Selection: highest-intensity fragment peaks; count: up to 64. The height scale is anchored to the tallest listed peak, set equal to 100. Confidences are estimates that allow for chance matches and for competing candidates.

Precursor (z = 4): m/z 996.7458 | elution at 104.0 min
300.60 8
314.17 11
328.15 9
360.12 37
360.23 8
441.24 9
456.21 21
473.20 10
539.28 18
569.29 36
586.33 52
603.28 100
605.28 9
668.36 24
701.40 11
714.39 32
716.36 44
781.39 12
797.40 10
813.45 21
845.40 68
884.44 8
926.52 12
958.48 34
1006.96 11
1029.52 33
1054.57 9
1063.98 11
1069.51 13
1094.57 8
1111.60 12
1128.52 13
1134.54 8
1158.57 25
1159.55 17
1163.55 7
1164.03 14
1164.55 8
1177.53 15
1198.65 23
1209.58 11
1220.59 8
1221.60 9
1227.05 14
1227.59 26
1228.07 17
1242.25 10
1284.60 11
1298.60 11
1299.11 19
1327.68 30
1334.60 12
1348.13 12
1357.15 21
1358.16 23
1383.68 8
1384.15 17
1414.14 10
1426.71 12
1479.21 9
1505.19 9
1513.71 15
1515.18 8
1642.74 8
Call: IFVGGLNPEATEEKIREYFGEFGEIEAIELPM(ox)DPK
Estimated probability: 90%
PTMs: oxidation on M32
Formula: C181H275N41O58S
Monoisotopic mass: 3982.9550 Da
Precursor error: -0.2 ppm
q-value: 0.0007
Precursor neutral mass: 3982.954 Da
What each peak is:
314.17,int. IEA
360.12,int. PM(ox)D
360.23,b(3)
473.20,int. LPM(ox)D
539.28,y(5)-CH4SO
603.28,y(5)
701.40,b(7)
716.36,y(6)
845.40,y(7)
958.48,y(8)
1029.52,y(9)
1094.57,y(10)-CH4SO
1158.57,y(10)
1357.15,b(24)++
1383.68,y(12)-NH3

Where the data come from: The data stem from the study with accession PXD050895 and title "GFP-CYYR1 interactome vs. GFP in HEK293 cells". Species sampled: Homo sapiens. Recorded for this sample: strain: HEK293; material: cell lysate; extract: GFP-Trap affinity pull-down. Protein digestion was performed with trypsin. Mass spectrometer Q Exactive HF-X, fragmentation HCD.